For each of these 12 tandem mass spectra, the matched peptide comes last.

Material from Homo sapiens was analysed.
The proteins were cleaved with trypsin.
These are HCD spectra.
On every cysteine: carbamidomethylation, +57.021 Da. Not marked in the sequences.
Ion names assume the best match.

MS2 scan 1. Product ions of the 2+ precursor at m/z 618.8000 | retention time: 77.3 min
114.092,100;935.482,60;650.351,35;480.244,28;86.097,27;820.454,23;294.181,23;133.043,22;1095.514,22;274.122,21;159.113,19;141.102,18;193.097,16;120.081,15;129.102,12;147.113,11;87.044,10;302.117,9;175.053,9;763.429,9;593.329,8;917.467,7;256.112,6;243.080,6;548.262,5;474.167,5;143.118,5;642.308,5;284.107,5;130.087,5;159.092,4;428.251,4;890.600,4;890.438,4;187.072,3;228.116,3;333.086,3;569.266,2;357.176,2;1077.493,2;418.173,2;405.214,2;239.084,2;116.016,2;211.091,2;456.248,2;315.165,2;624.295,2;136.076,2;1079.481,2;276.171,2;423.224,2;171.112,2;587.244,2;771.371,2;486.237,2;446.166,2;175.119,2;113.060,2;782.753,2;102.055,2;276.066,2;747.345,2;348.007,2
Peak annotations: 147.113 (y1); 294.181 (y2); 423.224 (y3); 480.244 (y4); 593.329 (y5); 650.351 (y6); 763.429 (y7); 820.454 (y8); 129.102 (y1-H2O); 130.087 (y1-NH3); 276.171 (y2-H2O); 405.214 (y3-H2O); 917.467 (y9-NH3); 1077.493 (y10-NH3); 357.176 (int(GIGE)); 86.097 (imm(L/I)); 102.055 (imm(E)); 120.081 (imm(F)); 133.043 (imm(C(cam)))
Candidates:
* [Carbamyl]-VCNGIGIGEFK [0.90]
Chemical formula: C53H85N15O17S
Calculated mass: 1235.5969 Da
Precursor mass error: -9.2 ppm
Bonds covered: 8 of 10
From protein: Epidermal growth factor receptor (EGFR, P00533)

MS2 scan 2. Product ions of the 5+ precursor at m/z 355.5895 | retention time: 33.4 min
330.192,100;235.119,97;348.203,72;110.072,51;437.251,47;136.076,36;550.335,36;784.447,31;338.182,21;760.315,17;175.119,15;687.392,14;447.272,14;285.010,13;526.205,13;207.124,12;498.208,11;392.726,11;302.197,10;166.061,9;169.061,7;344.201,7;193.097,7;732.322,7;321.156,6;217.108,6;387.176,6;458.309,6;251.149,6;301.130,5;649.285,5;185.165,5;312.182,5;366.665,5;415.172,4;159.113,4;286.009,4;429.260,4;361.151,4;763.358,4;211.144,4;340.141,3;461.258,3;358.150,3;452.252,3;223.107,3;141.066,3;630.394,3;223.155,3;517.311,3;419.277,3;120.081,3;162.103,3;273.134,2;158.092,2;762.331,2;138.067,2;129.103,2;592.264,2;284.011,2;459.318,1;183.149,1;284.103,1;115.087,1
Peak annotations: 175.119 (y1); 338.182 (y2); 437.251 (y3); 550.335 (y4); 687.392 (y5); 344.201 (y5++); 784.447 (y6); 392.726 (y6++); 461.258 (y7++); 235.119 (b2); 348.203 (b3); 447.272 (b4); 158.092 (y1-NH3); 321.156 (y2-NH3); 217.108 (b2-H2O); 330.192 (b3-H2O); 429.260 (b4-H2O); 207.124 (a2); 419.277 (a4); 183.149 (int(PL-CO)); 211.144 (int(PL)); 223.155 (int(HI-CO)); 251.149 (int(HI)); 273.134 (int(YH-CO)); 301.130 (int(YH)); 358.150 (int(GYH)); 415.172 (int(GGYH)); 110.072 (imm(H)); 136.076 (imm(Y))
Candidates:
* HPLVEGGYHPHIVYR [0.99]
Chemical formula: C83H120N24O20
Calculated mass: 1772.9111 Da
Precursor mass error: +0.0 ppm
Bonds covered: 10 of 14
From protein: A disintegrin and metalloproteinase with thrombospondin motifs 12 (ADAMTS12, P58397)

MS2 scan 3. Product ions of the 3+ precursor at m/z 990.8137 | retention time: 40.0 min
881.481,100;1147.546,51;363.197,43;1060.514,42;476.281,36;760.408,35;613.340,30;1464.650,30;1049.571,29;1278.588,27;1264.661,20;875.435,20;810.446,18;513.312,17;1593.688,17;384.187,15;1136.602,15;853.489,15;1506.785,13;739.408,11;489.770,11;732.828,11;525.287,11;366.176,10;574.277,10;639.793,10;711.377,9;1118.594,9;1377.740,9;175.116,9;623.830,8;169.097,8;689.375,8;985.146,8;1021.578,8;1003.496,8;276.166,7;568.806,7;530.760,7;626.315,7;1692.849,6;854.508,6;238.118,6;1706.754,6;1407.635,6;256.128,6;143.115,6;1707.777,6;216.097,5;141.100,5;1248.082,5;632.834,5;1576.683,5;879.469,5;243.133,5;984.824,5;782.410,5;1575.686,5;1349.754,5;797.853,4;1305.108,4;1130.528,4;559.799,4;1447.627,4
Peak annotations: 175.116 (y1); 276.166 (y2); 363.197 (y3); 476.281 (y4); 613.340 (y5); 760.408 (y6); 875.435 (y7); 1003.496 (y8); 1060.514 (y9); 530.760 (y9++); 1147.546 (y10); 574.277 (y10++); 1278.588 (y11); 639.793 (y11++); 1407.635 (y12); 1464.650 (y13); 732.828 (y13++); 1593.688 (y14); 513.312 (b5); 739.408 (b7); 810.446 (b8); 881.481 (b9); 489.770 (b10++); 1049.571 (b11); 525.287 (b11++); 1136.602 (b12); 568.806 (b12++); 1264.661 (b13); 632.834 (b13++); 1377.740 (b14); 689.375 (b14++); 1506.785 (b15); 782.410 (b16++); 1692.849 (b17); 1248.082 (b24++); 1130.528 (y10-NH3); 1447.627 (y13-NH3); 1575.686 (y14-H2O); 1118.594 (b12-H2O); 559.799 (b12-H2O++); 623.830 (b13-H2O++); 143.115 (a2); 853.489 (a9); 1021.578 (a11); 1349.754 (a14); 985.146 (p-NH3+++); 169.097 (int(AP)); 216.097 (int(SQ)); 238.118 (int(PAS-H2O)); 243.133 (int(LE)); 256.128 (int(PAS)); 384.187 (int(PASQ)); 626.315 (int(PASQLE)); 1576.683 (y14-H2O M+1)
Candidates:
* AVSVRPEAAPASQLEGEMSGQDFHLSTR [0.99]
Chemical formula: C125H200N38O44S
Calculated mass: 2969.4301 Da
Precursor mass error: -3.7 ppm
Bonds covered: 22 of 27
From protein: Probable tubulin polyglutamylase TTLL2 (TTLL2, Q9BWV7)

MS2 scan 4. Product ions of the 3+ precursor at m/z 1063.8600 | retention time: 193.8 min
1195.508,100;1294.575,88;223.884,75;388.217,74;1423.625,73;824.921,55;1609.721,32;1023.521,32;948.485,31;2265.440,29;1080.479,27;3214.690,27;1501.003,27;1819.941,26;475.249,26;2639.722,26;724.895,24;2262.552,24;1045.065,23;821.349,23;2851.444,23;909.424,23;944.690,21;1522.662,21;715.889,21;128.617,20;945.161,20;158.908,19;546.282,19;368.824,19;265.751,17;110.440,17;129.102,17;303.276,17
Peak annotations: 388.217 (y4); 475.249 (y5); 546.282 (y6); 909.424 (y9); 1080.479 (y11); 1195.508 (y12); 1294.575 (y13); 1423.625 (y14); 1522.662 (y15); 1609.721 (y16); 724.895 (b14++); 129.102 (y1-H2O); 715.889 (b14-H2O++); 824.921 (b16-H2O++)
Candidates:
* LVSQTGPVHAPIFTMSVEVDGNSFEASGPSK with an M+1 precursor [0.90]
Chemical formula: C140H218N36O47S
Calculated mass: 3187.5496 Da
Bonds covered: 11 of 30
From protein: Interleukin enhancer-binding factor 3 (ILF3, Q12906)

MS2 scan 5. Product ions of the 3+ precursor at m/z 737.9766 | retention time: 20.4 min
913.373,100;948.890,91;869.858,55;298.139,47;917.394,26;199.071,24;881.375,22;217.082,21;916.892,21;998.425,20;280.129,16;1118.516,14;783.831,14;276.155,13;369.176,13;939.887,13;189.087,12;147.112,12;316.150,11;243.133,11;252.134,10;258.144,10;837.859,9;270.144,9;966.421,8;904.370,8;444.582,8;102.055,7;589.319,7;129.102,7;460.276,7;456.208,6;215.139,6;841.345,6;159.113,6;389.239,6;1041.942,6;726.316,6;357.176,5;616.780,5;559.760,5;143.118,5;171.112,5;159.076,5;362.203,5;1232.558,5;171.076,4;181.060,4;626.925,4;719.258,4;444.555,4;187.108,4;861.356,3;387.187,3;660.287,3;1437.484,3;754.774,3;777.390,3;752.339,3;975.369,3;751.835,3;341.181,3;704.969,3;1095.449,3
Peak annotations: 147.112 (y1); 276.155 (y2); 389.239 (y3); 460.276 (y4); 589.319 (y5); 1095.449 (y9); 726.316 (y12++); 783.831 (y13++); 841.345 (y14++); 869.858 (y15++); 913.373 (y16++); 948.890 (y17++); 998.425 (y18++); 1041.942 (y19++); 217.082 (b2); 316.150 (b3); 387.187 (b4); 917.394 (b9); 129.102 (y1-H2O); 258.144 (y2-H2O); 751.835 (y13-CH4SO++); 837.859 (y15-CH4SO++); 881.375 (y16-CH4SO++); 904.370 (y16-H2O++); 916.892 (y17-CH4SO++); 939.887 (y17-H2O++); 966.421 (y18-CH4SO++); 199.071 (b2-H2O); 298.139 (b3-H2O); 369.176 (b4-H2O); 456.208 (b5-H2O); 102.055 (a1); 189.087 (a2); 143.118 (int(VA-CO)); 159.076 (int(AS)); 159.113 (int(SV-CO)); 171.112 (int(VA)); 187.108 (int(SV)); 215.139 (int(IE-CO)); 243.133 (int(IE)); 752.339 (y13-CH4SO++ M+1)
Candidates:
* ESVASGDDRAEEDM[Oxidation]DEAIEK [0.99]
Chemical formula: C86H138N24O42S
Calculated mass: 2210.9121 Da
Precursor mass error: -1.9 ppm
Bonds covered: 15 of 19
From protein: Microtubule-associated protein 1B (MAP1B, P46821)

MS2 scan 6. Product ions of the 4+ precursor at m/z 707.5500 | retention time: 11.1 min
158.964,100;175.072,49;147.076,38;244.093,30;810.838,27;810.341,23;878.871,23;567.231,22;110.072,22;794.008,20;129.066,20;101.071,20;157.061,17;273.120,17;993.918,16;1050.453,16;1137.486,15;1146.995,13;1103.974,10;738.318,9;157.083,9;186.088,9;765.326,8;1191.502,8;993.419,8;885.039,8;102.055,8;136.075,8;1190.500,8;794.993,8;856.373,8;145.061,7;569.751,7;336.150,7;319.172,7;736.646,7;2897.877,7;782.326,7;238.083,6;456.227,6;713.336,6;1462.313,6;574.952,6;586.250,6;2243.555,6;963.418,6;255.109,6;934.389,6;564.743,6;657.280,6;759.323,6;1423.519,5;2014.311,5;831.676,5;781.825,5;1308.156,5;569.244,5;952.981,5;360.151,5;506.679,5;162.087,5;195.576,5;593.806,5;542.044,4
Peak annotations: 319.172 (y3); 456.227 (y4); 713.336 (y6); 963.418 (y8); 1050.453 (y9); 1137.486 (y10); 569.244 (y10++); 738.318 (y14++); 781.825 (y15++); 810.341 (y16++); 878.871 (y17++); 586.250 (y17+++); 993.419 (y19++); 1146.995 (y22++); 1190.500 (y23++); 794.008 (y23+++); 175.072 (b2); 657.280 (y12-H2O++); 934.389 (y18-NH3++); 157.061 (b2-H2O); 244.093 (b3-H2O); 147.076 (a2); 145.061 (int(SG)); 186.088 (int(GQ)); 255.109 (int(SGQ-H2O)); 273.120 (int(SGQ)); 360.151 (int(SSGQ)); 101.071 (imm(Q)); 102.055 (imm(E)); 110.072 (imm(H)); 136.075 (imm(Y)); 569.751 (y10++ M+1); 782.326 (y15++ M+1); 810.838 (y16++ M+1); 993.918 (y19++ M+1)
Candidates:
* SSSGQSSGYTQHGSGSGHSSSYEQHGSR with an M+1 precursor [0.90]
Chemical formula: C111H164N40O48
Calculated mass: 2825.1622 Da
Bonds covered: 14 of 27
From protein: Hornerin (HRNR, Q86YZ3)

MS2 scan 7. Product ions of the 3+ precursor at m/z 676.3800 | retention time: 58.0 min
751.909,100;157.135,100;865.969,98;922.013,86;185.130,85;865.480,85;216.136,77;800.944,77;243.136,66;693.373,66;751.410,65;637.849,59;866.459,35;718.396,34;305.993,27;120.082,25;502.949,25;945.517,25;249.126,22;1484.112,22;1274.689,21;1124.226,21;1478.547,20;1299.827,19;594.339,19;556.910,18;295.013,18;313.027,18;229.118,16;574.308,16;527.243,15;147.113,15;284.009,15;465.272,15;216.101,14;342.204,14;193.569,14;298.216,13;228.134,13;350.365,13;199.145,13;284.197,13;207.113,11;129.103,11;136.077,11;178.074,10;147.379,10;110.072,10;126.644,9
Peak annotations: 718.396 (y6); 945.517 (y8); 594.339 (y11++); 1274.689 (y12); 637.849 (y12++); 751.410 (y14++); 800.944 (y15++); 865.480 (y16++); 922.013 (y17++); 185.130 (b2); 298.216 (b3); 693.373 (y13-NH3++); 157.135 (a2); 199.145 (int(VV)); 216.101 (int(QS)); 228.134 (int(VQ)); 229.118 (int(EV)); 243.136 (int(LE)); 284.197 (int(LAV)); 342.204 (int(LEV)); 751.909 (y14++ M+1)
Candidates:
* ALLEVVQSGGKNIELAVMR [0.90]
Chemical formula: C88H155N25O27S
Calculated mass: 2026.1245 Da
Precursor mass error: -3.1 ppm
Bonds covered: 8 of 18
From protein: Proteasome subunit alpha type-7 (PSMA7, O14818)

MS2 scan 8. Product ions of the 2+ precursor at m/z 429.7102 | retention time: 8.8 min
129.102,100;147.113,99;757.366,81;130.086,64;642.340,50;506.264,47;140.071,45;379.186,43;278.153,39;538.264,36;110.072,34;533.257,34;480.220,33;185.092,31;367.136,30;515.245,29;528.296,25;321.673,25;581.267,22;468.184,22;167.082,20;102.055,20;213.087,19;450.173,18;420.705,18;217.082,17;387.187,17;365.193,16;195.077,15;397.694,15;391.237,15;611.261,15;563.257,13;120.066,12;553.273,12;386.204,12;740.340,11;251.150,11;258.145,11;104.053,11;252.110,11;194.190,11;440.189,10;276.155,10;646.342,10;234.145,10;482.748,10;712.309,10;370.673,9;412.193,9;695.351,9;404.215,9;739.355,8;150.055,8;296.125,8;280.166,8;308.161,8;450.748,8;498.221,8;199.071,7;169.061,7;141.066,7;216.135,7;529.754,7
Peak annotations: 147.113 (y1); 278.153 (y2); 391.237 (y3); 528.296 (y4); 642.340 (y5); 321.673 (y5++); 757.366 (y6); 379.186 (y6++); 217.082 (b2); 468.184 (b4); 581.267 (b5); 712.309 (b6); 129.102 (y1-H2O); 130.086 (y1-NH3); 740.340 (y6-NH3); 370.673 (y6-NH3++); 199.071 (b2-H2O); 450.173 (b4-H2O); 563.257 (b5-H2O); 440.189 (a4); 553.273 (a5); 420.705 (p-H2O++); 251.150 (int(HI)); 252.110 (int(NH)); 365.193 (int(NHI)); 367.136 (int(N[Deamidated]NH)); 480.220 (int(N[Deamidated]NHI)); 104.053 (imm(M)); 110.072 (imm(H))
Candidates:
* TN[Deamidated]NHIMK [0.99]
Chemical formula: C35H59N11O12S
Calculated mass: 857.4065 Da
Precursor mass error: -0.8 ppm
Bonds covered: 6 of 6
From protein: Heparin cofactor 2 (SERPIND1, P05546)

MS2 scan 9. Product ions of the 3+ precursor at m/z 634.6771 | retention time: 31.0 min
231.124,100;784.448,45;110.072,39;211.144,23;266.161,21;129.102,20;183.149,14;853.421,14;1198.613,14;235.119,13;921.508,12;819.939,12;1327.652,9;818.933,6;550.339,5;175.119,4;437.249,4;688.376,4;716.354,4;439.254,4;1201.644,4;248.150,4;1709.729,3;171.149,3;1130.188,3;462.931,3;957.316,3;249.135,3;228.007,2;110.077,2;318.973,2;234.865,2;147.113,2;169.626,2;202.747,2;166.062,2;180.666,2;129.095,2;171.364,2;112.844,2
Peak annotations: 175.119 (y1); 437.249 (y3); 550.339 (y4); 784.448 (y6); 921.508 (y7); 1198.613 (y10); 1327.652 (y11); 818.933 (y14++); 266.161 (b2); 248.150 (b2-H2O); 249.135 (b2-NH3); 439.254 (int(PLVE)); 110.072 (imm(H))
Candidates:
* KHPLVEGGYHPHIVYR [0.99]
Chemical formula: C89H132N26O21
Calculated mass: 1901.0060 Da
Precursor mass error: +1.8 ppm
Bonds covered: 8 of 15
From protein: A disintegrin and metalloproteinase with thrombospondin motifs 12 (ADAMTS12, P58397)

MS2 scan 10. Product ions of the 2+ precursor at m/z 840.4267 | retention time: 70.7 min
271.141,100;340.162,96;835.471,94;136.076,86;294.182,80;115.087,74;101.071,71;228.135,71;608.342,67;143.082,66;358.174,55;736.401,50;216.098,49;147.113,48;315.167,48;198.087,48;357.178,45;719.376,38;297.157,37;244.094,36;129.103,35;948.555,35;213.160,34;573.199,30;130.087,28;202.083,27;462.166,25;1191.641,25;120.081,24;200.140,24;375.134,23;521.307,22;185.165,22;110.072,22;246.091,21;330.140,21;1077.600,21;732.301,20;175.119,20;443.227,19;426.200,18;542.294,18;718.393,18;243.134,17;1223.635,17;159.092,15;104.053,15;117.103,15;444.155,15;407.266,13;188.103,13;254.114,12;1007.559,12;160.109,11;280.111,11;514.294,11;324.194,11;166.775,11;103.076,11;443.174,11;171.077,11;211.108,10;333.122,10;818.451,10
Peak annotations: 147.113 (y1); 294.182 (y2); 407.266 (y3); 521.307 (y4); 608.342 (y5); 736.401 (y6); 835.471 (y7); 948.555 (y8); 1077.600 (y9); 1191.641 (y10); 143.082 (b1); 271.141 (b2); 358.174 (b3); 732.301 (b6); 129.103 (y1-H2O); 130.087 (y1-NH3); 718.393 (y6-H2O); 719.376 (y6-NH3); 818.451 (y7-NH3); 254.114 (b2-NH3); 340.162 (b3-H2O); 115.087 (a1); 185.165 (int(IV-CO)); 188.103 (int(QS-CO)); 198.087 (int(QS-H2O)); 200.140 (int(VQ-CO)); 202.083 (int(SN)); 213.160 (int(IV)); 216.098 (int(QS)); 228.135 (int(VQ)); 243.134 (int(EI)); 244.094 (int(NE)); 246.091 (int(MN)); 297.157 (int(VQS-H2O)); 315.167 (int(VQS)); 330.140 (int(QSN)); 333.122 (int(SMN)); 357.178 (int(NEI)); 375.134 (int(MNE)); 443.227 (int(QSNL)); 462.166 (int(SMNE)); 101.071 (imm(Q)); 104.053 (imm(M)); 120.081 (imm(F))
Candidates:
* [Carbamyl]-VQSMNEIVQSNLFK [0.99]
Chemical formula: C72H118N20O24S
Calculated mass: 1678.8349 Da
Precursor mass error: +2.4 ppm
Bonds covered: 13 of 13
From protein: Dedicator of cytokinesis protein 2 (DOCK2, Q92608)

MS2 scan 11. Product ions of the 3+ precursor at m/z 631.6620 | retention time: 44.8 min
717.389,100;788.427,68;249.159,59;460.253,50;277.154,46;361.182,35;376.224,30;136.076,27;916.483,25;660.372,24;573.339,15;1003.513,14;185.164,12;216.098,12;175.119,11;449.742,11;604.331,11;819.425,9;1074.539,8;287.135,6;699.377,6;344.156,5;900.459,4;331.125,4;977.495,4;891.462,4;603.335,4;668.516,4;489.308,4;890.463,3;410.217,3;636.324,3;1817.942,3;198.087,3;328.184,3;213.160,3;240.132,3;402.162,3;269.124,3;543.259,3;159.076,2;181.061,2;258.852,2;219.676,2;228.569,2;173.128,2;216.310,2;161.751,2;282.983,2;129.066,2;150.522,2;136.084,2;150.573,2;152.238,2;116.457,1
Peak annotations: 175.119 (y1); 361.182 (y3); 460.253 (y4); 573.339 (y5); 660.372 (y6); 717.389 (y7); 788.427 (y8); 916.483 (y9); 1003.513 (y10); 277.154 (b2); 376.224 (b3); 489.308 (b4); 604.331 (b5); 819.425 (b7); 890.463 (b8); 977.495 (b9); 287.135 (y2-NH3); 344.156 (y3-NH3); 699.377 (y7-H2O); 449.742 (y9-H2O++); 636.324 (y13-H2O++); 249.159 (a2); 129.066 (int(AG)); 159.076 (int(AS)); 185.164 (int(IV-CO)); 198.087 (int(SQ-H2O)); 213.160 (int(IV)); 216.098 (int(SQ)); 331.125 (int(N[Deamidated]SQ)); 402.162 (int(N[Deamidated]SQA)); 136.076 (imm(Y)); 891.462 (b8 M+1)
Candidates:
* YIVLN[Deamidated]SQASQAGSLVGER [0.95]
Chemical formula: C81H133N23O29
Calculated mass: 1891.9640 Da
Precursor mass error: +0.1 ppm
Bonds covered: 14 of 17
From protein: B-cell CLL/lymphoma 6 member B protein (BCL6B, Q8N143)

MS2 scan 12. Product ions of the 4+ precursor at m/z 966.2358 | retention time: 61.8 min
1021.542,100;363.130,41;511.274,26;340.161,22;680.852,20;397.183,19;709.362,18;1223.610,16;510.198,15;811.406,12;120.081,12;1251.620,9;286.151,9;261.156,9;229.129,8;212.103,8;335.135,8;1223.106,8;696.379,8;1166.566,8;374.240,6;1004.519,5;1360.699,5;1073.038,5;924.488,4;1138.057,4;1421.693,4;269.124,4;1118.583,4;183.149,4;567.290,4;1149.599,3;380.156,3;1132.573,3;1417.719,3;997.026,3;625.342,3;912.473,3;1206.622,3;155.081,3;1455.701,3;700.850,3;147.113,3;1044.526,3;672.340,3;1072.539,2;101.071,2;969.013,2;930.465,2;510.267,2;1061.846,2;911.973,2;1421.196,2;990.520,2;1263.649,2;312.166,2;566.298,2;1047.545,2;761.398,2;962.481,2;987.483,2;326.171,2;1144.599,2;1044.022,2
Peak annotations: 147.113 (y1); 261.156 (y2); 374.240 (y3); 625.342 (y5); 696.379 (y6); 811.406 (y7); 924.488 (y8); 1021.542 (y9); 511.274 (y9++); 1149.599 (y10); 1206.622 (y11); 1263.649 (y12); 1360.699 (y13); 680.852 (y13++); 1417.719 (y14); 709.362 (y14++); 912.473 (y35++++); 363.130 (b3); 510.198 (b4); 1455.701 (b12); 930.465 (b16++); 987.483 (b18++); 1044.022 (b19++); 1072.539 (b20++); 1138.057 (b21++); 1166.566 (b22++); 1223.106 (b23++); 1251.620 (b24++); 1421.196 (b28++); 1004.519 (y9-NH3); 1132.573 (y10-NH3); 566.298 (y10-H2O++); 672.340 (y13-NH3++); 700.850 (y14-NH3++); 335.135 (a3); 155.081 (int(GP)); 212.103 (int(GPG)); 269.124 (int(GPGG)); 286.151 (int(ER)); 326.171 (int(PID)); 340.161 (int(PGGQ)); 101.071 (imm(Q)); 120.081 (imm(F)); 1044.526 (b19++ M+1); 1073.038 (b20++ M+1); 1223.610 (b23++ M+1); 1421.693 (b28++ M+1)
Candidates:
* [Carbamyl]-GDFFPPERPQQLPHGLGGIGMGLGPGGQPIDANHLNK [0.99]
Chemical formula: C171H261N51O50S
Calculated mass: 3860.9169 Da
Precursor mass error: -0.7 ppm
Bonds covered: 23 of 36
From protein: Heterogeneous nuclear ribonucleoprotein M (HNRNPM, P52272)